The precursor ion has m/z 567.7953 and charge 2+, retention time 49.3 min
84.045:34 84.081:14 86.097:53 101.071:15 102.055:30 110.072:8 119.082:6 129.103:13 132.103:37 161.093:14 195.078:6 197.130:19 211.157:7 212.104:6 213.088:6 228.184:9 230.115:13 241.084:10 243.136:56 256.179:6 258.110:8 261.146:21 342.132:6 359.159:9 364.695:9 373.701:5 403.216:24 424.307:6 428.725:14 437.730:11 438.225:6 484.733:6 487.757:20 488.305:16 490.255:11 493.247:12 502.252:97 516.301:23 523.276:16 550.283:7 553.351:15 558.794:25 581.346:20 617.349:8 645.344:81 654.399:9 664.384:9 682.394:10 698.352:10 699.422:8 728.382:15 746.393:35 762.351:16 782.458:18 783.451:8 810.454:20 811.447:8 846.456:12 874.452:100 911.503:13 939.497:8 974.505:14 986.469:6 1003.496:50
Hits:
- RVM(ox)LETQEL: 99%
Mods: oxidation on M3
Monoisotopic mass: 1133.5751 Da
Precursor mass error: +0.9 ppm
Matched intensity: 75%
Bonds covered: 7 of 8
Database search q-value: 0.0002
From protein: Partitioning defective 3 homolog (PARD3, Q8TEW0)
Residues: 1278-1286
Neutral mass: 1133.576 Da
Ion assignments:
| m/z | ion |
|---|---|
| 84.05 | imm(E-H2O) |
| 86.10 | imm(L/I) |
| 101.07 | imm(Q) |
| 102.06 | imm(E) |
| 132.10 | y1 |
| 212.10 | int TQ-H2O |
| 228.18 | a2 |
| 230.12 | int TQ |
| 243.14 | y2-H2O |
| 256.18 | b2 |
| 258.11 | int QE |
| 261.15 | y2 |
| 359.16 | int ETQ |
| 364.70 | b6-H2O^2 |
| 373.70 | b6^2 |
| 403.22 | b3 |
| 428.73 | b7-H2O^2 |
| 437.73 | b7^2 |
| 488.31 | a4 |
| 490.26 | y4 |
| 493.25 | b8-H2O^2 |
| 502.25 | b8^2 |
| 516.30 | b4 |
| 558.79 | p-H2O^2 |
| 581.35 | b5-CH4SO |
| 617.35 | a5 |
| 645.34 | b5 |
| 682.39 | b6-CH4SO |
| 728.38 | b6-H2O |
| 746.39 | b6 |
| 810.45 | b7-CH4SO |
| 846.46 | a7 |
| 874.45 | b7 |
| 939.50 | b8-CH4SO |
| 986.47 | b8-NH3 |
| 1003.50 | b8 |

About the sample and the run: The sample analysed here came from Homo sapiens. Measurement was carried out with no protease digestion. Spectra were acquired by HCD fragmentation; the instrument was Orbitrap Fusion.